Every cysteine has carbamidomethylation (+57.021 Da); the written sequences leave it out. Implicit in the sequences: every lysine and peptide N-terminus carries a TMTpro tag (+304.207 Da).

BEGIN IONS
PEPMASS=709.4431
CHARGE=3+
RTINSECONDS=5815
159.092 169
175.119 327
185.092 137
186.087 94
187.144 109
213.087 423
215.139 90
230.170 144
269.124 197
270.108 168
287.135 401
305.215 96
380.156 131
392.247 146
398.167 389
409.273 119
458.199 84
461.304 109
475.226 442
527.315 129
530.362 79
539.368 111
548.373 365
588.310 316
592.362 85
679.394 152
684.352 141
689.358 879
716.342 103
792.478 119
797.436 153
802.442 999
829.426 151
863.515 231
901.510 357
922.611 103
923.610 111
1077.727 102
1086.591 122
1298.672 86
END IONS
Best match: STVSLAWPKPK [99%]
Theoretical neutral mass: 2125.3081 Da
Precursor error: -0.3 ppm
Measured neutral mass: 2125.307 Da
Order not fixed by the main ion series: T2-V3, P8-K9, P10-K11
Peak labels: 159.092: immonium W, 305.215: cleaved tag, 392.247: b1, 530.362: y2-H2O, 539.368: y4^2, 548.373: y2, 592.362: b3, 679.394: b4, 792.478: b5, 863.515: b6, 1077.727: y4

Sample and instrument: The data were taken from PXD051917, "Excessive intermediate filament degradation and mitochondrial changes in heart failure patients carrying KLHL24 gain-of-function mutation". The specimen is from Homo sapiens. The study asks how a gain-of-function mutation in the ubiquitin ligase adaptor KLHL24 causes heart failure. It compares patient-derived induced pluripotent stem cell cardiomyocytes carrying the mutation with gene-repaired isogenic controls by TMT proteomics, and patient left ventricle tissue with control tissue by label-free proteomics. The proteins were cleaved with trypsin. Mass spectrometer: Orbitrap Exploris 480. Fragmentation method: HCD.